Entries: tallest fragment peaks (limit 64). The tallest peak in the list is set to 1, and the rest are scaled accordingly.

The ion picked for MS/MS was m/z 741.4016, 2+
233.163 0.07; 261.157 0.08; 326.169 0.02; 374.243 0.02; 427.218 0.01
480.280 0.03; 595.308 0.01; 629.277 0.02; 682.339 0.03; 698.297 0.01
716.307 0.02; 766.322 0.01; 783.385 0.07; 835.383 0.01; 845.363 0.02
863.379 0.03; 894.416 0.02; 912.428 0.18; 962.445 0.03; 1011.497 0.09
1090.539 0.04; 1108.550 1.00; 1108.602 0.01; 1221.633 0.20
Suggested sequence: FIIPVETSDSFVK (99%)
Formula: C70H108N14O21; Error: +4.9 ppm; Intensity explained: 92%; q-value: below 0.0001; Observed mass: 1480.789 Da; Residues whose order the peaks leave open: F1-I2, S10-K13
Ion assignments:
y4: 480.280
y5: 595.308
y6: 682.339
y7: 783.385
y8: 912.428
y9: 1011.497
y10: 1108.550
y11: 1221.633
b2: 261.157
b3: 374.243
y8-H2O: 894.416
y10-H2O: 1090.539
a2: 233.163
internal-PVE: 326.169
internal-PVET: 427.218
internal-PVETSD: 629.277

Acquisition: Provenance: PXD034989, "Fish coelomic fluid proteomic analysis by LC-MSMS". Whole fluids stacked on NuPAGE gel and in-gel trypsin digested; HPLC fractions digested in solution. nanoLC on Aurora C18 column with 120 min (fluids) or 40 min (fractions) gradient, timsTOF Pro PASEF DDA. For digestion, trypsin was used. Spectra were acquired on timsTOF Pro.